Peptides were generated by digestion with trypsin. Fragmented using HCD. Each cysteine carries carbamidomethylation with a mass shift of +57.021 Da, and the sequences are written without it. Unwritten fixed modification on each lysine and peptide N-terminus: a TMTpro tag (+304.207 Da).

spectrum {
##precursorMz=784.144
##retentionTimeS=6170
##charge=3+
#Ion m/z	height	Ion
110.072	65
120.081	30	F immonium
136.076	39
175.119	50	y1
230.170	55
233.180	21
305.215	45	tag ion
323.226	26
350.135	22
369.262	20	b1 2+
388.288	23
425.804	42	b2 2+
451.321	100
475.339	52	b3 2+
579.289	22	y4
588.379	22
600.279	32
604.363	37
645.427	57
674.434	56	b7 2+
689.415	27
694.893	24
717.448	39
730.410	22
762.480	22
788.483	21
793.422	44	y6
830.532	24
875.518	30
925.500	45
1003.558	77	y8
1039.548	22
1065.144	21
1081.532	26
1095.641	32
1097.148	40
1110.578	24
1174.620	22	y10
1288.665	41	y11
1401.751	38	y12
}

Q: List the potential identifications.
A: KLVINGNPITIFQER (confident, 99%)

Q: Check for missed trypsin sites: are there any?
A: Cleavage did not occur after K1; the total is 1.

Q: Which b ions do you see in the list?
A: b1, b2, b3 and b7.

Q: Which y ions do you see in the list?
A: y1, y4, y6, y8, y10, y11 and y12.